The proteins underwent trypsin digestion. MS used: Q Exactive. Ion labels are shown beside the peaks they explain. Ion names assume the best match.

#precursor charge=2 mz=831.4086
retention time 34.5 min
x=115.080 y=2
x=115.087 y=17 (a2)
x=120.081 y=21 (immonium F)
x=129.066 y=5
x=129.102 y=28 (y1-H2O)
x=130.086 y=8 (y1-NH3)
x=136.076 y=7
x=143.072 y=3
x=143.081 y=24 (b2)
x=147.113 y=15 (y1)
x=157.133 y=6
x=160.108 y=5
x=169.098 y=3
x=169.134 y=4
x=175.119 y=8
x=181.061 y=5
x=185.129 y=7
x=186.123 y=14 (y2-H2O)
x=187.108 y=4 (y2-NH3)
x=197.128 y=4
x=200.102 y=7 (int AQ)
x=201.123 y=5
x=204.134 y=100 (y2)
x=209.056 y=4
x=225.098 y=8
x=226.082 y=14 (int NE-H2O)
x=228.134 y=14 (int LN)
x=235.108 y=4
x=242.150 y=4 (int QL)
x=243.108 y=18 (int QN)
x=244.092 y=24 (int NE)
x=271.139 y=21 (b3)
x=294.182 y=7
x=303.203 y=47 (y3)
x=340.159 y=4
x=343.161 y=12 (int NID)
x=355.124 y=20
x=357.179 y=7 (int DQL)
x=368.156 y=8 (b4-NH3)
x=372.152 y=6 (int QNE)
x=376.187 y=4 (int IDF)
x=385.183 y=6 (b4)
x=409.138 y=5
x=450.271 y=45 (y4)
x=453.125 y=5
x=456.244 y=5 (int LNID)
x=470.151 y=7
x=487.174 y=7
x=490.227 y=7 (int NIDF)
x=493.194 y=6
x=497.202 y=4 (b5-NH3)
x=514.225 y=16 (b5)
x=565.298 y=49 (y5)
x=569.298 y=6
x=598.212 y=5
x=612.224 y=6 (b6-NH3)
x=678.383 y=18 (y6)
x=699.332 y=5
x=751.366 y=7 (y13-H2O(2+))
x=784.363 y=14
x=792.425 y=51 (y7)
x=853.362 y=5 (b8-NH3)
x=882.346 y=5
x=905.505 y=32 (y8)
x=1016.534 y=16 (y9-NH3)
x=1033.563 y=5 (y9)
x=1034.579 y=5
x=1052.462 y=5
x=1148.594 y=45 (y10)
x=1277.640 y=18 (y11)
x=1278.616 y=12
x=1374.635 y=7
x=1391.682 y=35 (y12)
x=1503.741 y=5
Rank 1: AAQNEDQLNIDFVGK - 99%
Modified residues: none
Chemical formula: C71H112N20O26
Theoretical neutral mass: 1660.8057 Da
Error: -1.8 ppm
Bonds covered: 13 of 14
Observed mass: 1660.803 Da
Stretches of unproven order: none